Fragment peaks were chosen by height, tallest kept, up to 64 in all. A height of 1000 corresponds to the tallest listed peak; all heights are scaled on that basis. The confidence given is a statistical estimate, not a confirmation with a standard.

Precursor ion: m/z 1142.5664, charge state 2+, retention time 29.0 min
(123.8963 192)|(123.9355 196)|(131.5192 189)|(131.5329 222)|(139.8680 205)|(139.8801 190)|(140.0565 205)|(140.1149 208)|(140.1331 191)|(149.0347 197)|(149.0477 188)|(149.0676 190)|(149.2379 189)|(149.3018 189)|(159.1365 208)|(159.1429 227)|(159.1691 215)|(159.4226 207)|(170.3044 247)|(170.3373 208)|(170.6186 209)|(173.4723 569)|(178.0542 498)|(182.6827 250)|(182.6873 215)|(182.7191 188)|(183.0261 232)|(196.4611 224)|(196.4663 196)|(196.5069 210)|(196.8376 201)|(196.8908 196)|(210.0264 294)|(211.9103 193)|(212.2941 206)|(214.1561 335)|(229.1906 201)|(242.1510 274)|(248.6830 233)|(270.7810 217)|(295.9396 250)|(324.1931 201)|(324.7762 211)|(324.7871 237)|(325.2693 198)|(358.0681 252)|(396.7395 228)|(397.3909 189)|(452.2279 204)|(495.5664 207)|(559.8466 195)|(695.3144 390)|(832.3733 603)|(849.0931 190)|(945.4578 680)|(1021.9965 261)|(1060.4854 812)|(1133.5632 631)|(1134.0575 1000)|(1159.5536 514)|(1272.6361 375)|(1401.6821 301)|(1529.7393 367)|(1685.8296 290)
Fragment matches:
452.2279 → y_3 +YNR
695.3144 → y_5 +NE
832.3733 → y_6 +H
945.4578 → y_7 +L
1060.4854 → y_8 +D
1159.5536 → y_9 +V
1272.6361 → y_10 +L
1401.6821 → y_11 +E
1529.7393 → y_12 +Q
1685.8296 → y_14 +GV
1021.9965 → y_17++ +VEE
242.1510 → b_2 +QI
324.1931 → b_3-NH3
214.1561 → a_2
1133.5632 → p-H2O++
1134.0575 → p-NH3++
Candidate: QIVEEGVQELVDLHNEYNR - 99%
Mods: none; Chemical formula: C98H154N28O35; Theoretical neutral mass: 2283.1131 Da; Precursor mass error: +2.2 ppm; Matched intensity: 40%; Bonds covered: 11 of 18; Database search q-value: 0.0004; Organism: Kuenenia stuttgartiensis

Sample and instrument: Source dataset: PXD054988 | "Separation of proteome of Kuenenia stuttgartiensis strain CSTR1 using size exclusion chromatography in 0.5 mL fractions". Derived from Candidatus Kuenenia stuttgartensis. Sample conditions: run type: fraction series; strain: CSTR1; material: cell extract; extract: size exclusion fraction F18 (0.5 mL); fraction: F18. Proteolysis: trypsin. Instrument used: Orbitrap Fusion. Fragmentation used: HCD.